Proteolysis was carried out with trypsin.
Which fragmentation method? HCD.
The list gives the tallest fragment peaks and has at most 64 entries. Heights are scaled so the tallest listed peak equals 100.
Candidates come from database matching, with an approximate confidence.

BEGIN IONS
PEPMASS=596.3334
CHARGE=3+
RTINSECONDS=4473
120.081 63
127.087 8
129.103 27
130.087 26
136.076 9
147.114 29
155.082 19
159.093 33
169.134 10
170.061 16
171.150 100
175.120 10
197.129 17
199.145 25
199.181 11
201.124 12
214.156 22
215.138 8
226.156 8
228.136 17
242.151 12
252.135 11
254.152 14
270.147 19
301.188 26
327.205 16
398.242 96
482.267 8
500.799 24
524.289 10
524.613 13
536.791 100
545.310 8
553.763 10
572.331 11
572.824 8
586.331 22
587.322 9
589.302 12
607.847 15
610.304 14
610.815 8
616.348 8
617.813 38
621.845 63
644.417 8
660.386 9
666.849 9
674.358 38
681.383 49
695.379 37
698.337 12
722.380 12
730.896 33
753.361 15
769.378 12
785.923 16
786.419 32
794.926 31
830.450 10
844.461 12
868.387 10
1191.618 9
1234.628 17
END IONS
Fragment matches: 147.11 -> y1 +K, 301.19 -> y3 +PG, 398.24 -> y4 +P, 545.31 -> y5 +F, 616.35 -> y6 +A, 868.39 -> y8 +D[Cation:K]V, 589.30 -> y11²⁺ +PVL, 1234.63 -> y12 +G, 617.81 -> y12²⁺, 674.36 -> y13²⁺ +I, 730.90 -> y14²⁺ +I, 794.93 -> y15²⁺ +Q, 844.46 -> y16²⁺ +V, 199.15 -> b2 +VV, 327.21 -> b3 +Q, 129.10 -> y1-H2O, 130.09 -> y1-NH3, 722.38 -> y14-NH3²⁺, 785.92 -> y15-H2O²⁺, 786.42 -> y15-NH3²⁺, 171.15 -> a2, 127.09 -> int. GP-CO, 155.08 -> int. GP, 169.13 -> int. PV-CO, 197.13 -> int. PV, 214.16 -> int. QI-CO, 228.14 -> int. VQ, 242.15 -> int. QI, 252.14 -> int. PPG, 254.15 -> int. GPV, 120.08 -> Imm-F
Sequence: VVQIIGPVLDVAFPPGK plus a potassium ion in place of a proton (+37.956 Da), site not determined
Reliability: 90%
Could also be: none in contention
Precursor neutral mass: 1785.978 Da